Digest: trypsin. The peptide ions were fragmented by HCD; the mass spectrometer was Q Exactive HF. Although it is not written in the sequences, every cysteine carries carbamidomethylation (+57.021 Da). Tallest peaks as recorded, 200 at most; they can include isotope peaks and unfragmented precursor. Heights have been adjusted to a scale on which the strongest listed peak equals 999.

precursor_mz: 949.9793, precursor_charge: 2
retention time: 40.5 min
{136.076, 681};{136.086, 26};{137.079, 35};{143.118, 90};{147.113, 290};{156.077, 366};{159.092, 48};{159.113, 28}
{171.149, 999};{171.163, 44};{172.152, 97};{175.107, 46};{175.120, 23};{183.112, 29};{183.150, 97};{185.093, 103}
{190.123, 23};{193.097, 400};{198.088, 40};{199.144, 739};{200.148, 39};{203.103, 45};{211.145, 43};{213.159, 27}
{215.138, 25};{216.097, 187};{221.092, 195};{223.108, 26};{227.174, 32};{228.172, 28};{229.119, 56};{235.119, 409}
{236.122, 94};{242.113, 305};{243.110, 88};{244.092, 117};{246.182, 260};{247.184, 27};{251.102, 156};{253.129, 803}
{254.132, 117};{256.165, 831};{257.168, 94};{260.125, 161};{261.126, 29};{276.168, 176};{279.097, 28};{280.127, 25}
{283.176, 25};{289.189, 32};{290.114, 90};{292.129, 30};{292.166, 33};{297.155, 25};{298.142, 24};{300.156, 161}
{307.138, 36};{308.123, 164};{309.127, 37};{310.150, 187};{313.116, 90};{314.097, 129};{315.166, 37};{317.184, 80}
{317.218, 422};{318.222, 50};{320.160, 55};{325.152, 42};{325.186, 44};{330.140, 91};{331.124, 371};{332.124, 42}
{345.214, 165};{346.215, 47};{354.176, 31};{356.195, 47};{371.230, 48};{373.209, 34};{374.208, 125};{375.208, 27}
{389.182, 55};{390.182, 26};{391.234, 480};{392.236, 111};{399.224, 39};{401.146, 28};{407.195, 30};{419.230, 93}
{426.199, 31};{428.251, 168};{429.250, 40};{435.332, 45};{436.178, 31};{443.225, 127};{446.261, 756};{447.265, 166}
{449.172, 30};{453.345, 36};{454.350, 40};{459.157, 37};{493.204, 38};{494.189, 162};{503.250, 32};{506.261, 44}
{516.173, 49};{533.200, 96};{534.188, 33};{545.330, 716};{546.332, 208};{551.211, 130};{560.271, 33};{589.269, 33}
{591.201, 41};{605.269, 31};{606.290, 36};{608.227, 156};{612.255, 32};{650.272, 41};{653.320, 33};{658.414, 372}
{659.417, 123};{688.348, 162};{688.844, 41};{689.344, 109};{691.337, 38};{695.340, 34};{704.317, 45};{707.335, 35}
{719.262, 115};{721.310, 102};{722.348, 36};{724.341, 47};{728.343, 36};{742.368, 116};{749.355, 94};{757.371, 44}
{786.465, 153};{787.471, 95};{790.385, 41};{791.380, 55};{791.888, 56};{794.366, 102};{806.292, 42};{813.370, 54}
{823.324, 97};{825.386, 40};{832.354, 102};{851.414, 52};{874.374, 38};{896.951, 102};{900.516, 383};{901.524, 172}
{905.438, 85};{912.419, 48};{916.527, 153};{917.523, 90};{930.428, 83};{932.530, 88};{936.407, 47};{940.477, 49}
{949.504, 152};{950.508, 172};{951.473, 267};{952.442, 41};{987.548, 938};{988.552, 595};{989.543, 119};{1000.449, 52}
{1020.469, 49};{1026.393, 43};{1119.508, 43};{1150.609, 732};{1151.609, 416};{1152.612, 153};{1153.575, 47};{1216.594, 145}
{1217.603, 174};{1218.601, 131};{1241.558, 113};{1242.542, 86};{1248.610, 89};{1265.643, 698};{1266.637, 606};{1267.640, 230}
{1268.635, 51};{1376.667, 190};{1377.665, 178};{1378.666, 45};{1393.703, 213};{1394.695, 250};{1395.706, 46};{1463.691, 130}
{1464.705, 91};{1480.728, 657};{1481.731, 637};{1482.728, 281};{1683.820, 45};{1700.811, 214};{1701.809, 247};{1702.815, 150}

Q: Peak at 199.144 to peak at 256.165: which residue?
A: Observed difference: 57.021. Matching residue: glycine (G). Residue mass: 57.021.

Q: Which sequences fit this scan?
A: VVGYSQDYSNQIVEAVK (99%)

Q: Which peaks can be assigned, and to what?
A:
171.15,a2
987.55,y9
256.17,b3
446.26,y4
199.14,b2
1150.61,y10
545.33,y5
1265.64,y11
136.08,Y immonium
1480.73,y13
1481.73,y13 isotope
1266.64,y11 isotope
988.55,y9 isotope
391.23,a4
317.22,y3
1151.61,y10 isotope
193.10,int(GY-CO)
900.52,y8
658.41,y6
331.12,int(SQD)
147.11,y1
1482.73,y13 2nd isotope
246.18,y2
1394.70,y12 isotope
1701.81,y15 isotope
1267.64,y11 2nd isotope
1700.81,y15
1393.70,y12
546.33,y5 isotope
221.09,int(GY)
1376.67,y12-NH3
216.10,int(SQ)
1377.67,y12-NH3 isotope
901.52,y8 isotope
428.25,y4-H2O
447.27,y4 isotope
308.12,int(GYS)
494.19,int(YSQD)
688.35,y12-H2O++
300.16,int(VEA)
251.10,int(YS)
1152.61,y10 2nd isotope
786.47,y7
1702.82,y15 2nd isotope
1463.69,y13-NH3
443.23,int(SNQI)
659.42,y6 isotope
244.09,int(QD)
392.24,a4 isotope
172.15,a2 isotope
787.47,y7 isotope
257.17,b3 isotope
419.23,b4
1464.71,y13-NH3 isotope
330.14,int(SNQ)
313.12,int(SQD-H2O)
290.11,int(GYS-H2O)
1248.61,y11-NH3
243.11,int(NQ)
229.12,int(VE)
320.16,int(VGY)
1268.64,y11 3rd isotope
318.22,y3 isotope
912.42,b8
356.20,int(NQI)
1395.71,y12 2nd isotope
1378.67,y12-NH3 2nd isotope
506.26,b5
332.12,int(SQD) isotope
688.84,y12-H2O++ isotope
198.09,int(SQ-H2O)
399.22,int(VEAV)
200.15,b2 isotope
493.20,int(YSNQ)
309.13,int(GYS) isotope
137.08,Y immonium isotope
407.20,int(VGYS)
228.17,a3
279.10,int(DY)
247.18,y2 isotope
213.16,int(IV)
223.11,int(YS-CO)

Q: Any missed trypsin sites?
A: No missed sites.

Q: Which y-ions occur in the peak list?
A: y1, y2, y3, y4, y5, y6, y7, y8, y9, y10, y11, y12, y13 and y15.

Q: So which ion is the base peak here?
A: m/z 171.149 = a2; the first 2 residues (VV), charge 1+, minus CO.

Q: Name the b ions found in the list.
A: b2, b3, b4, b5 and b8.